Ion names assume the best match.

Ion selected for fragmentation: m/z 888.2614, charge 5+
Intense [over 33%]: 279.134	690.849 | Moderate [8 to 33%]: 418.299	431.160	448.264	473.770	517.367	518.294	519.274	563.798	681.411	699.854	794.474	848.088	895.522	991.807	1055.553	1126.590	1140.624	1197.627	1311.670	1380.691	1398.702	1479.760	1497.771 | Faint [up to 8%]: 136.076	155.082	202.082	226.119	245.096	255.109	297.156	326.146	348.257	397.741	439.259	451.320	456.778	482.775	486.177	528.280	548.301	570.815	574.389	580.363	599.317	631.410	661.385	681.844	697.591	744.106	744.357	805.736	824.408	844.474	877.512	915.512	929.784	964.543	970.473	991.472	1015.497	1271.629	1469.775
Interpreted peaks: {"1479.760": "parent^3", "991.807": "b24^3 13C", "848.088": "b20^3", "1140.624": "y8", "681.411": "y3", "1271.629": "b20^2", "844.474": "y4", "570.815": "y8^2", "451.320": "y1", "991.472": "b24^3", "136.076": "imm Y", "580.363": "y2", "824.408": "b19^3", "915.512": "y5"}
Top hit: QDLPK[TMTpro]DC[Carbamidomethyl]FIVYQGHHGDVGAPM[Oxidation]ADVILPGAAYTEK[TMTpro]
Match confidence: 80%
Next best: QDLPK[TMTpro]DC[Carbamidomethyl]FIVYQGHHGDVGAP[Oxidation]MADVILPGAAYTEK[TMTpro] 5%
The site of the modification is ambiguous.
Source protein: NADH-ubiquinone oxidoreductase 75 kDa subunit, mitochondrial (Ndufs1, Q91VD9)
Species: Mus musculus
Observed mass: 4436.271 Da

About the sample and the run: Species listed for the study: Acyrthosiphon pisum and Mus musculus. Carbonate membrane enrichment, NEM blocking of free cysteines, Lys-C/trypsin digestion, TMTpro labelling, SDC acid precipitation, DTT de-palmitoylation and iodoacetamide alkylation, high-pH RP fractionation into 20 fractions; nanoLC C18, Orbitrap Exploris 480, HCD. Conditions of this sample: material: tissue membrane protein fraction (pooled TMT mix of six tissues); tmt channels: kidney, heart, brain, liver, brown adipose tissue, white adipose tissue (2 replicates each), tissue mixture; extract: SDC-ACE enriched de-palmitoylated peptides; method: TMTpro labelling, high pH RP fractionation, Orbitrap Exploris 480, HCD; fraction: high pH fraction 05. Digestion was done with trypsin. MS/MS fragmentation: HCD.